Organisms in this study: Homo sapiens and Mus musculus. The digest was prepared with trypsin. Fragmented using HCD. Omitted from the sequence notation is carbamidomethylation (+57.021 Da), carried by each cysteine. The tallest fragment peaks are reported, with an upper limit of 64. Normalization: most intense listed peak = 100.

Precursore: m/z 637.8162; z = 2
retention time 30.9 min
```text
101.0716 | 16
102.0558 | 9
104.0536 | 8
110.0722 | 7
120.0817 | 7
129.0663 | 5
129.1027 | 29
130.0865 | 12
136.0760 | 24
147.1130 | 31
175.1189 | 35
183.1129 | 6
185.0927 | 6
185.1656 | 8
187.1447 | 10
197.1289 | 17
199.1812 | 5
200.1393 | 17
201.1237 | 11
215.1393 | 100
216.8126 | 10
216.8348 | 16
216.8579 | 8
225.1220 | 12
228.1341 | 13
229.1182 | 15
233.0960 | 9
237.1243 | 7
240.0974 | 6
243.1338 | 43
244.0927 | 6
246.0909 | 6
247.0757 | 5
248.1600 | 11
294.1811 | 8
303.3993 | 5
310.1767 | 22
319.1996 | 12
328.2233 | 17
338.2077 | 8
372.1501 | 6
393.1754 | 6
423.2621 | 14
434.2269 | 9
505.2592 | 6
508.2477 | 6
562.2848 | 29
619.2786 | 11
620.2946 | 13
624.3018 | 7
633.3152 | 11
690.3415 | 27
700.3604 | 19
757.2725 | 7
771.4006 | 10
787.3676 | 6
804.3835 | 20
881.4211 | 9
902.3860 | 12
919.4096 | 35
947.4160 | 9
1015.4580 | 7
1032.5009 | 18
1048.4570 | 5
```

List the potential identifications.
ELLDNGAGADATK, probability 99%

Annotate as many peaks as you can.
y1 147.1130 | y2 248.1600 | y3 319.1996 | y4 434.2269 | y5 505.2592 | y6 562.2848 | y7 633.3152 | y8 690.3415 | y9 804.3835 | y10 919.4096 | y11 1032.5009 | b2 243.1338 | y1-H2O 129.1027 | y1-NH3 130.0865 | y9-NH3 787.3676 | y10-NH3 902.3860 | y11-NH3 1015.4580 | b2-H2O 225.1220 | b3-H2O 338.2077 | b6-H2O 624.3018 | a1 102.0558 | a2 215.1393 | a3 328.2233 | internal-GA-CO 101.0716 | internal-GA 129.0663 | internal-LD-CO 201.1237 | internal-LD 229.1182 | internal-GAD 244.0927

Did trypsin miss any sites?
No missed cleavages.

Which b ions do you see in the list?
b2.